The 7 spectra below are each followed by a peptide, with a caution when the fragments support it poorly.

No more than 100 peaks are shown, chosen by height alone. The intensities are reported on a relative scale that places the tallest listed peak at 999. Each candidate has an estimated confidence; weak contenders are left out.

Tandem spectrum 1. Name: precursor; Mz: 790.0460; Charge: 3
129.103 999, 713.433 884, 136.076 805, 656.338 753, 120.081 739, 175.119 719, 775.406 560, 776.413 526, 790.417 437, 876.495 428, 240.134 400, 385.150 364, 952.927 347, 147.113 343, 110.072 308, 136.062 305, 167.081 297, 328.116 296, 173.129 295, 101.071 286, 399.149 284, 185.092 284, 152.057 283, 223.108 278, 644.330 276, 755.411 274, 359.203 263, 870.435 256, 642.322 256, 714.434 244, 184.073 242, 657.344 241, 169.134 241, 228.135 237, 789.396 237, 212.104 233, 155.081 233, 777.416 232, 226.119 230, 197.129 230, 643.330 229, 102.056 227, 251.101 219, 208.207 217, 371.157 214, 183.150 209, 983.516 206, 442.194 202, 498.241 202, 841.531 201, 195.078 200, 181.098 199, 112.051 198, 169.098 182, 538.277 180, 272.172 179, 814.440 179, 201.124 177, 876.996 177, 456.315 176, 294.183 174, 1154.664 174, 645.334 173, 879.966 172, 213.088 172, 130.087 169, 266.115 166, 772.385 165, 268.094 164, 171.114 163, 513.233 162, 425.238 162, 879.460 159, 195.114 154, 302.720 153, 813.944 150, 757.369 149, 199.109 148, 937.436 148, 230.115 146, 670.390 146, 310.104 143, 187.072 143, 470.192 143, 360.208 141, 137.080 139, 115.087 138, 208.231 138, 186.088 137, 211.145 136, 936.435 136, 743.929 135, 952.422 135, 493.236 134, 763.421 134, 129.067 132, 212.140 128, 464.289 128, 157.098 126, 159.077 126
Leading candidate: ATT[Phospho]DAAMTLEEGQQKPTGILGR
Est. probability: 90%
Also possible: AT[Phospho]TDAAMTLEEGQQKPTGILGR 10%
Modifications: phosphorylation on T3 | Chemical formula: C95H163N28O38PS | Bond coverage: 7 of 21 | Precursor neutral mass: 2367.116 Da
Explained peaks under the best match: Imm-Q at 101.07 | Imm-E at 102.06 | b2-H2O at 155.08 | y1 at 175.12 | b4-H3PO4 at 371.16 | b5-H3PO4 at 442.19 | b6-H3PO4 at 513.23 | y7 at 713.43 | y7 isotope at 714.43 | y14^2+ at 763.42 | y15^2+ at 813.94 | y15^2+ isotope at 814.44 | y8 at 841.53 | y16^2+ at 879.46 | y16^2+ isotope at 879.97 | y11 at 1154.66

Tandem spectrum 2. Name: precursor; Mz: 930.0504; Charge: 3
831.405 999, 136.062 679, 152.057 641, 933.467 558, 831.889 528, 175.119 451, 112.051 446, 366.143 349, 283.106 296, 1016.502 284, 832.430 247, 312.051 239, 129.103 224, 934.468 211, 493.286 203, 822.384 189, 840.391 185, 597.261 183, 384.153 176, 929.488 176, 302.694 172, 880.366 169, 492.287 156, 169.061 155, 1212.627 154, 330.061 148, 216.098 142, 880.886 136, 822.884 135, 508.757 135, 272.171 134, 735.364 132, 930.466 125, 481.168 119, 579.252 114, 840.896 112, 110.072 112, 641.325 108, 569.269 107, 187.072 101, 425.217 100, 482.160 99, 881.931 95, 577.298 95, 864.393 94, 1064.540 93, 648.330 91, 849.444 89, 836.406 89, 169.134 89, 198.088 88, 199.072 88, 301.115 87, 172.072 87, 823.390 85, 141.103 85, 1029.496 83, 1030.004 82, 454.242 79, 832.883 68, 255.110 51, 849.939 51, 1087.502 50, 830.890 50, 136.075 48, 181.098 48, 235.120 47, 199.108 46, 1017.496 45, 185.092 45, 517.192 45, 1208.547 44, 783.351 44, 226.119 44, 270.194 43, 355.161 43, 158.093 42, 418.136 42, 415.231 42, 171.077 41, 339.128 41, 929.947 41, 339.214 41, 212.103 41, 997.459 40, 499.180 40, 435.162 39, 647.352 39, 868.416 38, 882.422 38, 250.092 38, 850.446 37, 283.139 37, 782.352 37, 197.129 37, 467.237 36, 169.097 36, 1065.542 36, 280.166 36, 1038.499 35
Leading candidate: EGNTDPSSTSHPTS[Phospho]PVT[Phospho]PTSASSLDR
Est. probability: 55%
Also possible: EGNTDPS[Phospho]STSHPTSPVT[Phospho]PTSASSLDR 10%; EGNTDPSSTS[Phospho]HPTSPVT[Phospho]PTSASSLDR 5%; EGNTDPSSTSHPT[Phospho]SPVT[Phospho]PTSASSLDR 5%; another sequence or form 25%
Precursor neutral mass: 2787.129 Da
Explained peaks under the best match: Imm-H at 110.07 | y1-NH3 at 158.09 | b2-H2O at 169.06 | y1 at 175.12 | b2 at 187.07 | b3-H2O at 283.11 | b3 at 301.12 | b4-H2O at 384.15 | y9^2+ at 467.24 | b5-H2O at 499.18 | y10-H3PO4^2+ at 508.76 | b5 at 517.19 | y5 at 577.30 | internal PSSTSH at 597.26 | y6 at 648.33 | y7 at 735.36 | y8 at 836.41 | y9 at 933.47 | y9 isotope at 934.47 | y10-H3PO4 at 1016.50 | y21-H3PO4^2+ at 1087.50 | y12-H3PO4 at 1212.63

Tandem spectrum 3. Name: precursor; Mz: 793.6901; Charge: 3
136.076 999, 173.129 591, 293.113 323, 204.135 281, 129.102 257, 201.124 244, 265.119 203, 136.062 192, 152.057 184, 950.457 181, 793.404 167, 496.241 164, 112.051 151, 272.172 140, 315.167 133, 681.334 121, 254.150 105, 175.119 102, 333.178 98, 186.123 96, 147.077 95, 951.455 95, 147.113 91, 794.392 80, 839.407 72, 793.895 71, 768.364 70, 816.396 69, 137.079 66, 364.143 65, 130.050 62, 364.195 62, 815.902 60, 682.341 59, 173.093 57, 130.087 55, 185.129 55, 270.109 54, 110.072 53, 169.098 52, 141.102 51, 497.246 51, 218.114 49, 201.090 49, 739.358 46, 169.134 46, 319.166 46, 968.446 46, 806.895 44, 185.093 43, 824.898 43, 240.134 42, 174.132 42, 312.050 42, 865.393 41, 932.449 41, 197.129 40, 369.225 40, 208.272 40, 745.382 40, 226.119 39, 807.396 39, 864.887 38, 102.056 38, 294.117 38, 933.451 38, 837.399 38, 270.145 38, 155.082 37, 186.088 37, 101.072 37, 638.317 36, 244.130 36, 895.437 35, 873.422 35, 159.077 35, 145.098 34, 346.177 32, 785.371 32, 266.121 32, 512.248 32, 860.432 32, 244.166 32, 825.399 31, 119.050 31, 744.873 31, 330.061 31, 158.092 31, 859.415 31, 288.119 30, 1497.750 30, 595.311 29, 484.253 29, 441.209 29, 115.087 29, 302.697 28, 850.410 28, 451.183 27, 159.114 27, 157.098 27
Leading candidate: SLYEASPGGERTT[Phospho]PNGSVYEGK
Est. probability: 70%
Also possible: SLYEAS[Phospho]PGGERTTPNGSVYEGK 20%; SLYEASPGGERT[Phospho]TPNGSVYEGK 10%
Precursor neutral mass: 2378.048 Da
Explained peaks under the best match: Imm-E at 102.06 | y1-H2O at 129.10 | y1-NH3 at 130.09 | Imm-Y at 136.08 | Imm-Y isotope at 137.08 | y1 at 147.11 | internal PG at 155.08 | internal SP-CO at 157.10 | internal AS at 159.08 | a2 at 173.13 | a2 isotope at 174.13 | internal SP at 185.09 | y2-H2O at 186.12 | b2 at 201.12 | y2 at 204.14 | internal GSV-H2O at 226.12 | internal GSV at 244.13 | internal YE-CO at 265.12 | internal YE-CO isotope at 266.12 | internal EAS-H2O at 270.11 | internal EAS at 288.12 | internal YE at 293.11 | internal YE isotope at 294.12 | y3-H2O at 315.17 | y3 at 333.18 | b3-H2O at 346.18 | internal YEAS at 451.18 | y4 at 496.24 | internal PGGER at 497.25 | y5 at 595.31 | y7 at 739.36 | y16-H3PO4^2+ at 815.90 | y17-H3PO4^2+ at 859.42 | y16^2+ at 864.89 | y16^2+ isotope at 865.39 | y9-H2O at 932.45 | y9-H2O isotope at 933.45 | y9 at 950.46 | y9 isotope at 951.46

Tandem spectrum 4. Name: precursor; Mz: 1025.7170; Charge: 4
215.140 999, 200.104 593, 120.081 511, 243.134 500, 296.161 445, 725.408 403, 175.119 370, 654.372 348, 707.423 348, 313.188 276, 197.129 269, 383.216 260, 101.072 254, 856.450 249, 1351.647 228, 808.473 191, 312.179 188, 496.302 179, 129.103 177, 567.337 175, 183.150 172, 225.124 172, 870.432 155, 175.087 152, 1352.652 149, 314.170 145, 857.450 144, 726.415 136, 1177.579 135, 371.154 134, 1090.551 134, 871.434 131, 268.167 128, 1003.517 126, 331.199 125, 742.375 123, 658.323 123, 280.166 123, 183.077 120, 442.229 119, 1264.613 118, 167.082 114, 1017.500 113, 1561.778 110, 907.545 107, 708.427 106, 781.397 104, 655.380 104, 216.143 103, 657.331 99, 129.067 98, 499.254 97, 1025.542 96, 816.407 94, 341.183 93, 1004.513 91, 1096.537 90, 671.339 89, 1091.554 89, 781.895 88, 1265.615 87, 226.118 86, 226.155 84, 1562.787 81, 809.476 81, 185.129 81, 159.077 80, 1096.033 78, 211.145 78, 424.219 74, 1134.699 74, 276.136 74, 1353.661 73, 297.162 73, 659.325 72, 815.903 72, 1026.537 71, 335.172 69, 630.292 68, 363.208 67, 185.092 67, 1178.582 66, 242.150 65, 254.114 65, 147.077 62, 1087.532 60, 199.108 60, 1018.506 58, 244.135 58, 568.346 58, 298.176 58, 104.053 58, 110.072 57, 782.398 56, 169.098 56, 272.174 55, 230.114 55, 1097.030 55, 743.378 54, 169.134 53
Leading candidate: EIAQPTGDKTAAQFSVS[Phospho]PSTFQS[Phospho]PISSSSFMASALAHR
Est. probability: 35%
Also possible: EIAQPTGDKT[Phospho]AAQFSVSPSTFQS[Phospho]PISSSSFMASALAHR 20%; EIAQPT[Phospho]GDKTAAQFSVSPSTFQS[Phospho]PISSSSFMASALAHR 15%; EIAQPTGDKTAAQFS[Phospho]VSPSTFQS[Phospho]PISSSSFMASALAHR 10%; another sequence or form 20%
Precursor neutral mass: 4098.839 Da
Explained peaks under the best match: Imm-Q at 101.07 | Imm-M at 104.05 | Imm-H at 110.07 | Imm-F at 120.08 | internal TG at 159.08 | internal PS-H2O at 167.08 | y1 at 175.12 | internal PI-CO at 183.15 | internal PS at 185.09 | internal IA at 185.13 | internal PT at 199.11 | internal AQ at 200.10 | internal PI at 211.15 | a2 at 215.14 | a2 isotope at 216.14 | b2-H2O at 225.12 | internal QP at 226.12 | internal ASA at 230.11 | b2 at 243.13 | b2 isotope at 244.14 | internal QF at 276.14 | internal PIS-H2O at 280.17 | b3-H2O at 296.16 | b3-H2O isotope at 297.16 | internal PIS at 298.18 | y2 at 312.18 | internal IAQ at 313.19 | b3 at 314.17 | y9^3+ at 335.17 | y7^2+ at 363.21 | internal PTGD at 371.15 | y3 at 383.22 | b4-H2O at 424.22 | b4 at 442.23 | y4 at 496.30 | internal PTGDK at 499.25 | y5 at 567.34 | y6 at 654.37 | y6 isotope at 655.38 | y7 at 725.41 | y7 isotope at 726.42 | y15^2+ at 781.40 | y15^2+ isotope at 781.90 | y15^2+ 2nd isotope at 782.40 | y16-H3PO4^2+ at 815.90 | y16-H3PO4^2+ isotope at 816.41 | y8 at 856.45 | y8 isotope at 857.45 | y9 at 1003.52 | y9 isotope at 1004.51 | y10 at 1090.55 | y10 isotope at 1091.55 | y21-H3PO4^2+ at 1096.03 | y21-H3PO4^2+ isotope at 1096.54 | y21-H3PO4^2+ 2nd isotope at 1097.03 | y11 at 1177.58 | y11 isotope at 1178.58 | y12 at 1264.61 | y12 isotope at 1265.62 | y13 at 1351.65 | y13 isotope at 1352.65 | y13 2nd isotope at 1353.66 | y15 at 1561.78 | y15 isotope at 1562.79

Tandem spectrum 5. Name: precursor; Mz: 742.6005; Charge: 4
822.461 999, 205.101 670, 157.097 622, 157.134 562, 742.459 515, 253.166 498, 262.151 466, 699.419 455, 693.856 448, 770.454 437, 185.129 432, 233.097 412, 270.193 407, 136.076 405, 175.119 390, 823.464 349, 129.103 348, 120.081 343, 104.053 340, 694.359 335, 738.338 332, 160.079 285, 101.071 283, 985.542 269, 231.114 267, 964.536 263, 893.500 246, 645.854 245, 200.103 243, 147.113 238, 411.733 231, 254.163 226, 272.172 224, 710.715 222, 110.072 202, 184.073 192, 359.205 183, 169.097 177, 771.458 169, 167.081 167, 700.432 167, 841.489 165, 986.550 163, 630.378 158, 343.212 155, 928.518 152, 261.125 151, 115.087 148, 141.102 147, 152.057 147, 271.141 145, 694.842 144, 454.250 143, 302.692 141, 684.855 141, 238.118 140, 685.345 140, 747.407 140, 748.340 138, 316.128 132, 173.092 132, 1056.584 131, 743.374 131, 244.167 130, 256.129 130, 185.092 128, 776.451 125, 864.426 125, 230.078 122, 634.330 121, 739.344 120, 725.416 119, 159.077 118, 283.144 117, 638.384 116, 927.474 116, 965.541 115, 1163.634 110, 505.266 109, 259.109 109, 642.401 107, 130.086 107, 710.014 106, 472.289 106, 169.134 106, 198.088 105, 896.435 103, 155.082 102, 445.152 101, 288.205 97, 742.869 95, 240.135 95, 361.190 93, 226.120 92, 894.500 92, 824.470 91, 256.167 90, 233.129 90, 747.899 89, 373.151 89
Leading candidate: TMMDGGSLPS[Phospho]PTYTATIAQAAPSAIAAHR
Est. probability: 35%
Also possible: TMMDGGSLPSPTY[Phospho]TATIAQAAPSAIAAHR 25%; TMMDGGS[Phospho]LPSPTYTATIAQAAPSAIAAHR 15%; another sequence or form 25%
Precursor neutral mass: 2966.373 Da
Explained peaks under the best match: Imm-Q at 101.07 | Imm-M at 104.05 | Imm-H at 110.07 | Imm-Y at 136.08 | y1 at 175.12 | a2 at 205.10 | internal DGG at 230.08 | b2 at 233.10 | internal APS-H2O at 238.12 | internal AAP at 240.14 | internal APS at 256.13 | internal AIA at 256.17 | internal AQA at 271.14 | y8^2+ at 411.73 | y4 at 454.25 | y6 at 638.38 | y7 at 725.42 | p-NH3^4+ at 738.34 | y8 at 822.46 | y8 isotope at 823.46 | y8 2nd isotope at 824.47 | y9 at 893.50 | y9 isotope at 894.50 | y10 at 964.54 | y10 isotope at 965.54 | y12 at 1163.63

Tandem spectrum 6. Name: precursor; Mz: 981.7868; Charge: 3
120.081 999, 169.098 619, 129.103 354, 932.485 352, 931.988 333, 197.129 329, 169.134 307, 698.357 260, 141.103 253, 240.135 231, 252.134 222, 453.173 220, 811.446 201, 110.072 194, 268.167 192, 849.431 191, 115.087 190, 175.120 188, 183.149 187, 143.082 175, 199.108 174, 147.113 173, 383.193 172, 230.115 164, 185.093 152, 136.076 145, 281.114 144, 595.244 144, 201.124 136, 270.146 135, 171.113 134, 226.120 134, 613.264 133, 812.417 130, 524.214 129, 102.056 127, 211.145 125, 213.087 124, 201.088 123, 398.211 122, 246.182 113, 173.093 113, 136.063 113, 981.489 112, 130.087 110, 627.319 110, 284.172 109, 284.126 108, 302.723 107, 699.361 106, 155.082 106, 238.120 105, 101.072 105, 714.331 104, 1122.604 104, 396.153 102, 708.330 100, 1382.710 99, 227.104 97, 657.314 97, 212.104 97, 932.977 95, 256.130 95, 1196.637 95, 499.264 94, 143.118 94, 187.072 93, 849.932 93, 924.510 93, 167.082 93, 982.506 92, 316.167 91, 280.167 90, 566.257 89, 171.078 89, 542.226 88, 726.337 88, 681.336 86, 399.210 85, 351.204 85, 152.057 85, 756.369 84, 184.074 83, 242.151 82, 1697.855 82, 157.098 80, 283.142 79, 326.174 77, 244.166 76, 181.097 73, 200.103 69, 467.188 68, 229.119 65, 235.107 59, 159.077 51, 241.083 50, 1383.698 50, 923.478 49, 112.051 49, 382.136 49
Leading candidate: AASS[Phospho]DAGAIFSSTPAFGEGNTLLAQTNHK
Est. probability: 30%
Also possible: AASSDAGAIFSST[Phospho]PAFGEGNTLLAQTNHK 25%; AAS[Phospho]SDAGAIFSSTPAFGEGNTLLAQTNHK 20%; AASSDAGAIFSS[Phospho]TPAFGEGNTLLAQTNHK 10%; another sequence or form 15%
Precursor neutral mass: 2942.339 Da
Explained peaks under the best match: Imm-Q at 101.07 | Imm-E at 102.06 | Imm-H at 110.07 | a2 at 115.09 | Imm-F at 120.08 | y1-H2O at 129.10 | y1-NH3 at 130.09 | b2 at 143.08 | y1 at 147.11 | internal AGA at 200.10 | b3-H2O at 212.10 | b3 at 230.12 | internal GAI at 242.15 | internal TPA-H2O at 252.13 | internal TPA at 270.15 | y2 at 284.17 | internal PAF at 316.17 | y3 at 398.21 | y4 at 499.26 | b7-H3PO4 at 542.23 | b8-H3PO4 at 613.26 | y5 at 627.32 | y6-NH3 at 681.34 | y6 at 698.36 | y6 isotope at 699.36 | b9-H3PO4 at 726.34 | y14-H2O^2+ at 756.37 | y7 at 811.45 | y16^2+ at 849.43 | y16^2+ isotope at 849.93 | y8 at 924.51 | y10-NH3 at 1122.60 | y11 at 1196.64 | y13 at 1382.71 | y16 at 1697.86

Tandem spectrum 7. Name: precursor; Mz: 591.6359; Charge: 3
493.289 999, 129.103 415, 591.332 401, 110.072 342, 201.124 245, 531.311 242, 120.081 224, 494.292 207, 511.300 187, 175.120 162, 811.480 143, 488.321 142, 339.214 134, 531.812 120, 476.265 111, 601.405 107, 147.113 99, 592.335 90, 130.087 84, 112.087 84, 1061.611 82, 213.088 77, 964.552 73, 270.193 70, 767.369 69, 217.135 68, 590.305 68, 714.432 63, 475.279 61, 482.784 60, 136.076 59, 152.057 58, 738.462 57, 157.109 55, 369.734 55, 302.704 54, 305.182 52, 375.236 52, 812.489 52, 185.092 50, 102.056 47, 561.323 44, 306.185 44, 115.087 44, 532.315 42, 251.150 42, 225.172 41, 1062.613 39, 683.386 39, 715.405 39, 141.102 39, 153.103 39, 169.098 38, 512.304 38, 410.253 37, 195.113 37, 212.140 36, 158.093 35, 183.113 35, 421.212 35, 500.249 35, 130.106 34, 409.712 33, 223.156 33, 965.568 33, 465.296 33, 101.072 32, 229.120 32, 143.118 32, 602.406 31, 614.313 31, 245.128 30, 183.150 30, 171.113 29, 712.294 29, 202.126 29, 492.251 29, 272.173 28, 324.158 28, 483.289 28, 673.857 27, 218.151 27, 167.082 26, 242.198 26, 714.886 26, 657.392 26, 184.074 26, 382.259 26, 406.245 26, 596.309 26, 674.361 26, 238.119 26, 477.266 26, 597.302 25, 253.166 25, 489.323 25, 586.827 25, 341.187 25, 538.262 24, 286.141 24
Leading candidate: KTS[Phospho]SVEPPEHIISLR
Est. probability: 55%
Also possible: KTSS[Phospho]VEPPEHIISLR 40%
Precursor neutral mass: 1771.886 Da
Explained peaks under the best match: Imm-E at 102.06 | Imm-H at 110.07 | Imm-R-NH3 at 112.09 | y1-H2O at 157.11 | y1-NH3 at 158.09 | y1 at 175.12 | b2-H2O at 212.14 | y2-H2O at 270.19 | internal EPP at 324.16 | y6^2+ at 369.73 | y3 at 375.24 | y8^2+ at 482.78 | y8^2+ isotope at 483.29 | y4 at 488.32 | y4 isotope at 489.32 | y9^2+ at 531.31 | y9^2+ isotope at 531.81 | y9^2+ 2nd isotope at 532.32 | y10-H2O^2+ at 586.83 | y5 at 601.41 | y5 isotope at 602.41 | b6-H3PO4 at 614.31 | b6 at 712.29 | y6 at 738.46 | y8 at 964.55 | y9 at 1061.61 | y9 isotope at 1062.61

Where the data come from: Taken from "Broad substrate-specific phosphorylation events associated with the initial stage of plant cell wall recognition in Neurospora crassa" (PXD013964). The specimen is from Neurospora crassa. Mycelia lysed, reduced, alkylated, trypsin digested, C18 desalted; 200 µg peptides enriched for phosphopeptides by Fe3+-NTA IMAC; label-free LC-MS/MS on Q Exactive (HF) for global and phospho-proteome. Enzyme used for proteolysis: trypsin.